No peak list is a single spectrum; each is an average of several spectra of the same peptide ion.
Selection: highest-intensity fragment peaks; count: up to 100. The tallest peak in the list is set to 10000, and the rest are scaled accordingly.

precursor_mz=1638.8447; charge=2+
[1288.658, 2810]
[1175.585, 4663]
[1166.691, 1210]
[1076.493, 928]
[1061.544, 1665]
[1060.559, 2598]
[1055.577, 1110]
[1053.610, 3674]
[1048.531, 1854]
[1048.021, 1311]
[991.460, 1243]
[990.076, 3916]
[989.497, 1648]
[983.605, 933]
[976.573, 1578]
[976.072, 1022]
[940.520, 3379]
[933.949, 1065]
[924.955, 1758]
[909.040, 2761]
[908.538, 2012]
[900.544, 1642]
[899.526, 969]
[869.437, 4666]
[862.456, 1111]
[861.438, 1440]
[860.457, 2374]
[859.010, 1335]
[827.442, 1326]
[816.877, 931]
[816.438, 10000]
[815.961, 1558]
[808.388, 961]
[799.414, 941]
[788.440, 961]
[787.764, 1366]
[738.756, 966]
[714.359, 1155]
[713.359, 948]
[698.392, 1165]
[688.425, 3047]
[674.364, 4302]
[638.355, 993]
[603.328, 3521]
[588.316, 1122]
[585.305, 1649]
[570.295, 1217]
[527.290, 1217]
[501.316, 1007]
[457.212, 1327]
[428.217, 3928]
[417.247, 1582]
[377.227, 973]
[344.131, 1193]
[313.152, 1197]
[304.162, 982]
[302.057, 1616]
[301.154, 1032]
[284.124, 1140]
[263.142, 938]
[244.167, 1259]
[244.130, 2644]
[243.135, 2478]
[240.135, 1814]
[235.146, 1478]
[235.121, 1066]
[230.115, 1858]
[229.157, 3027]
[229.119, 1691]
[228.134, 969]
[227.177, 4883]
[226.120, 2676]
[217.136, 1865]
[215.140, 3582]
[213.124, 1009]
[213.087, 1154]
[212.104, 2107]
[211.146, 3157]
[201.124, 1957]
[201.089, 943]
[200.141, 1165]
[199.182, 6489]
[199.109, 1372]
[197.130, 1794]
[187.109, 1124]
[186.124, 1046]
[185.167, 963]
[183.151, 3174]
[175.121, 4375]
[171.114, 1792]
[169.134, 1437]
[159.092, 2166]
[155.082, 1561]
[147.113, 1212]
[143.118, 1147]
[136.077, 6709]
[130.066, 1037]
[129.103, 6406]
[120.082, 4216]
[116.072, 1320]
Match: LLLEKPDM[Oxidation]LLLDEPTNHLDAESVAWLER
Reliability: 0.35
Other possibilities: LLLEKPDMLLLDEP[Oxidation]TNHLDAESVAWLER - 0.30; LLLEKPDMLLLDEPTNH[Oxidation]LDAESVAWLER - 0.30
Source protein: Energy-dependent translational throttle protein EttA (ettA, P0A9W3) | Protein positions: 176-203 | Protein's organism: Escherichia coli
Assigned peaks for the first candidate: 175.121 -> y1 | 304.162 -> y2 | 417.247 -> y3 | 603.328 -> y4 | 674.364 -> y5 | 860.457 -> y7 | 989.497 -> y8 | 1060.559 -> y9 | 1175.585 -> y10 | 1288.658 -> y11 | 933.949 -> y16++ | 991.460 -> y17++ | 1048.021 -> y18++ | 227.177 -> b2 | 869.437 -> b15++ | 585.305 -> y4-H2O | 924.955 -> y16-H2O++ | 199.182 -> a2 | 313.152 -> int(PTN) | 159.092 -> imm W | 1048.531 -> y18++ isotope

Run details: The sample was sourced from Escherichia coli. The method of fragmentation was HCD.